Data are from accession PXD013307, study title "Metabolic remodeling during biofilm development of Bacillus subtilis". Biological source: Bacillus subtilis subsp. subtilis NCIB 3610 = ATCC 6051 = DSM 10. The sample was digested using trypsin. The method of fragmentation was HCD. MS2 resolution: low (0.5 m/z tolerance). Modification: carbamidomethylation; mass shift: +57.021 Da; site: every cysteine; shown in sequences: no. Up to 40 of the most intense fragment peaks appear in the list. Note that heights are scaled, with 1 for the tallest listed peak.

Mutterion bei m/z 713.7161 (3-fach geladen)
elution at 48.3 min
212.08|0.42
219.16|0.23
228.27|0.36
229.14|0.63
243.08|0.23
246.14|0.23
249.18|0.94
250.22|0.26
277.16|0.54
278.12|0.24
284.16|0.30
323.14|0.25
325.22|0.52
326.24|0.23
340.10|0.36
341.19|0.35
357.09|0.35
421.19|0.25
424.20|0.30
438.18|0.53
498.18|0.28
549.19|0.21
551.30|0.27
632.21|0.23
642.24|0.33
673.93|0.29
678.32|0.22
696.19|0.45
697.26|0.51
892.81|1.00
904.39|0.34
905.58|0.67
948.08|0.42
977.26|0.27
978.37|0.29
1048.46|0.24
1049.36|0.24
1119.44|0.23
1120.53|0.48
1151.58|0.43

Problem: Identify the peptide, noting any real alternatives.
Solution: NNQPINILLAAGELEQHHK (confidence 99%)

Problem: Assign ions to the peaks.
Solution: y2+ 284.16, y3+ 421.19, y4+ 549.19, y5+ 678.32, y8+ 977.26, y9+ 1048.46, y10+ 1119.44, b2+ 229.14, b3+ 357.09, y10-H2O++ 551.30, b2-NH3+ 212.08, b3-NH3+ or y5++ 340.10